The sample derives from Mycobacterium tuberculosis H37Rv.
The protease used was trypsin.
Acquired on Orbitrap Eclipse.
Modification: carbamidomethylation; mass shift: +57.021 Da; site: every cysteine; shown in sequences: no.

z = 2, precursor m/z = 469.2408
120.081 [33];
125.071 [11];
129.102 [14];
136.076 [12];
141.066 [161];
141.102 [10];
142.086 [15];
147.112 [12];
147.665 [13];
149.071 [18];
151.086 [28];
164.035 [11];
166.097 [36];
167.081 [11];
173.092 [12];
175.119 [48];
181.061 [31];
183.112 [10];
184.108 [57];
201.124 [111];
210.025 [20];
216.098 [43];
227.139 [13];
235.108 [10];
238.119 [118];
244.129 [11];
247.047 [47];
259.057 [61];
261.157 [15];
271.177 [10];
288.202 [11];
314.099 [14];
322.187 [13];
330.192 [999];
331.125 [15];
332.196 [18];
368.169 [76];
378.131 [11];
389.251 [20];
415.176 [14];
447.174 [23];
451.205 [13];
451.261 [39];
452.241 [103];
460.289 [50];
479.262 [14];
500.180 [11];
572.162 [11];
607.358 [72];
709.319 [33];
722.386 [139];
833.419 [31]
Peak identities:
- y1, 175.119
- y2, 288.202
- y3, 389.251
- y4, 460.289
- y5, 607.358
- y6, 722.386
- b2, 216.098
- b3, 331.125
- y2-NH3, 271.177
- y7-NH3, 833.419
- b3-NH3, 314.099
- Imm-F, 120.081
Sequence: SQDFATLR
Confidence: 99%
PTMs: none
Precursor mass error: +0.6 ppm
Explained intensity: 18%
Bond coverage: 6 of 7
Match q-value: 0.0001
Protein match: 1-deoxy-D-xylulose-5-phosphate synthase (dxs, P9WNS3)
Residues: 83-90
Species: Mycobacterium tuberculosis
Precursor neutral mass: 936.467 Da
Stretches of unproven order: S1-Q2